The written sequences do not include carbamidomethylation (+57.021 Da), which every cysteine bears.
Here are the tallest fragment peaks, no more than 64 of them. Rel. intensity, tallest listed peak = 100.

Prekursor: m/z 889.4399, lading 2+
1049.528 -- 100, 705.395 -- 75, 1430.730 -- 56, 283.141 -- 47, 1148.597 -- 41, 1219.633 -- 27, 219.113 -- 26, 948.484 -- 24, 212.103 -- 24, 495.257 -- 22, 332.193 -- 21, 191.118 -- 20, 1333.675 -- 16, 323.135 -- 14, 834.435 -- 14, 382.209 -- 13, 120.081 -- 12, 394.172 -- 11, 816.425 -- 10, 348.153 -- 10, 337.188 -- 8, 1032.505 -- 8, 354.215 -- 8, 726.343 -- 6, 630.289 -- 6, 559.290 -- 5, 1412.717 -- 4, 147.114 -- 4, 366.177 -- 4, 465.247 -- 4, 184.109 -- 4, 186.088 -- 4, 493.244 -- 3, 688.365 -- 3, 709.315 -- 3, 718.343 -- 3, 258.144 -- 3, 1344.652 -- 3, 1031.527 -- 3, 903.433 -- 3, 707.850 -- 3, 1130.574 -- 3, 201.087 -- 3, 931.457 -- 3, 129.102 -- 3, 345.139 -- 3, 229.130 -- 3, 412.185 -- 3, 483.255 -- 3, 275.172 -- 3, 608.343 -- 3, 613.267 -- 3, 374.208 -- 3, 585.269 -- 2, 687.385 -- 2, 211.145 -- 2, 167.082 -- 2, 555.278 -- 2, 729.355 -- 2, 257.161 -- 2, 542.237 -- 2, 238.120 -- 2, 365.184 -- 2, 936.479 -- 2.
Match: FAEPNAVTNEPLYGQK - 0.99
Modified residues: none
Theoretical neutral mass: 1776.8683 Da
Species: Trichoplusia ni
Observed mass: 1776.865 Da
Order not fixed by the main ion series: F1-A2
Peak labels: 120.081 [imm F]; 129.102 [y1-H2O]; 147.114 [y1]; 184.109 [internal-PN-CO]; 186.088 [internal-NA]; 191.118 [a2]; 201.087 [internal-AE]; 211.145 [internal-PL]; 212.103 [internal-PN]; 219.113 [b2]; 257.161 [y2-H2O]; 258.144 [y2-NH3]; 275.172 [y2]; 283.141 [internal-PNA]; 332.193 [y3]; 345.139 [internal-TNE]; 348.153 [b3]; 374.208 [internal-PLY]; 382.209 [internal-PNAV]; 412.185 [internal-AEPN]; 483.255 [internal-PNAVT]; 495.257 [y4]; 559.290 [internal-PLYGQ]; 608.343 [y5]; 613.267 [b6-NH3]; 630.289 [b6]; 688.365 [y6-NH3]; 705.395 [y6]; 729.355 [b7]; 816.425 [y7-H2O]; 834.435 [y7]; 931.457 [y8-NH3]; 948.484 [y8]; 1032.505 [y9-NH3]; 1049.528 [y9]; 1148.597 [y10]; 1219.633 [y11]; 1333.675 [y12]; 1412.717 [y13-H2O]; 1430.730 [y13]

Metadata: Species in the dataset: Spodoptera frugiperda and Trichoplusia ni. The sample: strain: High Five; material: cells; extract: tryptic peptides, high pH reversed-phase prefractionated; method: MaxQuant Andromeda peak list, HCD FTMS. Peptides were produced with trypsin as the protease. Charge deconvolution was applied to those fragments whose charge was readable.